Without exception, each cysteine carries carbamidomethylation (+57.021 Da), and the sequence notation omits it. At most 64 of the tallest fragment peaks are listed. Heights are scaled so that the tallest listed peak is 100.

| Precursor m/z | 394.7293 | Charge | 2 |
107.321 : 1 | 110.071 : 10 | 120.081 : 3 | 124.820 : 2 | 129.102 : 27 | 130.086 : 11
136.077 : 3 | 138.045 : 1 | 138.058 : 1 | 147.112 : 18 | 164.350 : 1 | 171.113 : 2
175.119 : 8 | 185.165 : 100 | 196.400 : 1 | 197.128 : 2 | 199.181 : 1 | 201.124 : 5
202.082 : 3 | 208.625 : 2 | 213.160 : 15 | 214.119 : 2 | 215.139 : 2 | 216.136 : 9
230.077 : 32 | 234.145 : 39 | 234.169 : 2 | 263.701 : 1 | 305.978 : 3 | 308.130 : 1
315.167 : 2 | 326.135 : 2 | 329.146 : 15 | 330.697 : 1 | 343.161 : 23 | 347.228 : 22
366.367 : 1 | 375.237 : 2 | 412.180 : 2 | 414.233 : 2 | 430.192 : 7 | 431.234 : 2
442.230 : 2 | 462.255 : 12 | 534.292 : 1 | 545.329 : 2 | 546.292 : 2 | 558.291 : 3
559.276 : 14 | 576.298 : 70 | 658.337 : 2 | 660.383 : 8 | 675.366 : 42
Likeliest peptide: LVNDLSK (99%)
Modifications: none
Elemental formula: C34H61N9O12
Calculated mass: 787.4440 Da
Error: +0.1 ppm
Share of listed intensity explained: 86%
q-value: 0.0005
Measured neutral mass: 787.444 Da
Stretches of unproven order: none
Interpreted peaks: 147.112 is y1, 234.145 is y2, 347.228 is y3, 462.255 is y4, 576.298 is y5, 675.366 is y6, 213.160 is b2, 442.230 is b4, 129.102 is y1-H2O, 130.086 is y1-NH3, 216.136 is y2-H2O, 558.291 is y5-H2O, 559.276 is y5-NH3, 658.337 is y6-NH3, 185.165 is a2, 414.233 is a4, 201.124 is internal-LS, 202.082 is internal-ND-CO, 214.119 is internal-VN, 230.077 is internal-ND, 329.146 is internal-VND, 343.161 is internal-NDL, 430.192 is internal-NDLS

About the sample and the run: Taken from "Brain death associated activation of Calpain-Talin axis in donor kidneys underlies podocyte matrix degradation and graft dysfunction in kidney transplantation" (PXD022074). The sample comes from Homo sapiens. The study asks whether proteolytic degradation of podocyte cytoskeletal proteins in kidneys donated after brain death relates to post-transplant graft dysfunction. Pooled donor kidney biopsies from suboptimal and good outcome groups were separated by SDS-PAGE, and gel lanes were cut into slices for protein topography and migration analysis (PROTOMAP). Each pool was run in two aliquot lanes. The digest was prepared with trypsin. Spectrometer: Q Exactive HF.